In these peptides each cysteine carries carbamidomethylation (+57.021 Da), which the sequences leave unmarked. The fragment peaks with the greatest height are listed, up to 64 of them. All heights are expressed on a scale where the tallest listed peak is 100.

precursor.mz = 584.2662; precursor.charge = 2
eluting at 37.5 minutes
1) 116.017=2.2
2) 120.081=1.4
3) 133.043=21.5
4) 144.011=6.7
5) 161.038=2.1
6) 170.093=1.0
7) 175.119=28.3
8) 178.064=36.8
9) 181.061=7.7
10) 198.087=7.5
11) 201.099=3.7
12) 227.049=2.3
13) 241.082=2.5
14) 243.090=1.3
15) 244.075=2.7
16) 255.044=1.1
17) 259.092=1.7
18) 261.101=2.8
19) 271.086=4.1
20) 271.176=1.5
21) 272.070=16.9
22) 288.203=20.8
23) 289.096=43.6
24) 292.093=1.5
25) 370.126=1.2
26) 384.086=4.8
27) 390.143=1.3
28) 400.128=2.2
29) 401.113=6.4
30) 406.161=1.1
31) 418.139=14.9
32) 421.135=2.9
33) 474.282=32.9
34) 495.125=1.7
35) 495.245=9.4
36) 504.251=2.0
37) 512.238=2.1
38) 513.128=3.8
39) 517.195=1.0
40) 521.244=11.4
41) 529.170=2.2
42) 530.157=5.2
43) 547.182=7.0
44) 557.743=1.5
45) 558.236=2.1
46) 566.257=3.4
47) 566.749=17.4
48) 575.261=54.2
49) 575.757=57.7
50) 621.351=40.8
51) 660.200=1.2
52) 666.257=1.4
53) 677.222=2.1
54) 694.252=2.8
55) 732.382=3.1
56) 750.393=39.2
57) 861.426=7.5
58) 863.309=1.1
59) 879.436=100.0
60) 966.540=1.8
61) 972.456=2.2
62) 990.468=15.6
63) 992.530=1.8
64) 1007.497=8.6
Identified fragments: immonium F 120.081, a1 133.043, y1 175.119, internal EE-H2O 241.082, internal EE 259.092, a2 261.101, b2-H2O 271.086, y2-NH3 271.176, b2-NH3 272.070, y2 288.203, b2 289.096, a3 390.143, b3-H2O 400.128, b3-NH3 401.113, internal EEF 406.161, b3 418.139, y3 474.282, y7-H2O++ 495.245, y7++ 504.251, b4-H2O 529.170, b4-NH3 530.157, b4 547.182, precursor-H2O++ 575.261, precursor-NH3++ 575.757, y4 621.351, a5 666.257, b5-NH3 677.222, b5 694.252, y5-H2O 732.382, y5 750.393, y6-H2O 861.426, b6-NH3 863.309, y6 879.436, y7-NH3 990.468, y7 1007.497
Best candidate: CQEEFWIR (confident)
Chemical formula: C52H74N14O15S; Calculated mass: 1166.5179 Da; Error: -0.0 ppm; Intensity explained: 80%; Neutral mass: 1166.518 Da

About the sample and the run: Recorded for this sample: run type: standard. Ions fragmented via HCD. These are synthetic peptides, not a digest.